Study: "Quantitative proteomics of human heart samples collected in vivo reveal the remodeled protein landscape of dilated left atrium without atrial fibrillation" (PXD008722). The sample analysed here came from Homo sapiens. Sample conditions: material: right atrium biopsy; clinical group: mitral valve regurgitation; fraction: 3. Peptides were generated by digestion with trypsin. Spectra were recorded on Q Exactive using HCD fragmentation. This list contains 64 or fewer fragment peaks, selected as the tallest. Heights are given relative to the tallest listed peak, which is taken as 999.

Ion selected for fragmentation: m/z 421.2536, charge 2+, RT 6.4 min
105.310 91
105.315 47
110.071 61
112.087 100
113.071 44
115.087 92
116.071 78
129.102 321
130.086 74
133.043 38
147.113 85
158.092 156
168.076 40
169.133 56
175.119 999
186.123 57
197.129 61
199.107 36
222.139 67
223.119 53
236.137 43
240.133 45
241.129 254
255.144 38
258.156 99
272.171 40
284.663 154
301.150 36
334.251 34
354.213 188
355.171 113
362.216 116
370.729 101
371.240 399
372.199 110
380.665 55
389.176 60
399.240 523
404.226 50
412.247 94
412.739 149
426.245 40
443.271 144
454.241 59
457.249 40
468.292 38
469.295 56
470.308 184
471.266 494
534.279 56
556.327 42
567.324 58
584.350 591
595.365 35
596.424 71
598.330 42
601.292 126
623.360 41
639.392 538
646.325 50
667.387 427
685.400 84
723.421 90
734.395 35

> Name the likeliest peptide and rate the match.
TRNVPVR
Match confidence: firm, 99%

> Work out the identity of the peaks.
imm R-NH3 (112.087), y1-NH3+ (158.092), int. VP-CO (169.133), y1+ (175.119), int. VP (197.129), b4++ (236.137), b2-NH3+ (241.129), b2+ (258.156), b5++ (284.663), y3-NH3+ (354.213), b3-NH3+ (355.171), y6-NH3++ (362.216), y6++ (370.729), y3+ (371.240), b3+ (372.199), p-H2O++ (412.247), p-NH3++ (412.739), a4+ (443.271), b4-NH3+ (454.241), y4+ (470.308), b4+ (471.266), y5-NH3+ (567.324), y5+ (584.350), a6+ (639.392), b6+ (667.387), y6-NH3+ (723.421)